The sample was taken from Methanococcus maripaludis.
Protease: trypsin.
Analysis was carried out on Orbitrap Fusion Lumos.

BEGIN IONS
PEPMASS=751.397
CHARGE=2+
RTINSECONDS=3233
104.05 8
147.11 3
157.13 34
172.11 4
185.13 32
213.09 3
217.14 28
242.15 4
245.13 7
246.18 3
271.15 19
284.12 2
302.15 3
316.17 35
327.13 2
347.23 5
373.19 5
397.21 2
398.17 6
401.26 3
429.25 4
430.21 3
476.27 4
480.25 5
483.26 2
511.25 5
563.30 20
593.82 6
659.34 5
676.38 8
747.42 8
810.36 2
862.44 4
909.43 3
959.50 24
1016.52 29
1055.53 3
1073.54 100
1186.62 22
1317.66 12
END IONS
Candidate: AIMIGGPDAISETVK
Certainty: secure
Molecular formula: C65H112N16O22S; Observed mass: 1500.779 Da; Cleavage: one end was not made by the enzyme; Residues the ladder does not order: A1-I2
Annotated peaks: 104.05 M immonium, 147.11 y1, 157.13 a2, 185.13 b2, 213.09 int PD, 217.14 int IM-CO, 245.13 int IM, 246.18 y2, 284.12 int PDA, 302.15 int MIG, 316.17 b3, 327.13 int GGPD, 347.23 y3, 397.21 int PDAI, 401.26 a4, 429.25 b4, 476.27 y4, 480.25 y9++, 563.30 y5, 593.82 y12++, 659.34 y13++, 676.38 y6, 747.42 y7, 862.44 y8, 959.50 y9, 1016.52 y10, 1055.53 y11-H2O, 1073.54 y11, 1186.62 y12, 1317.66 y13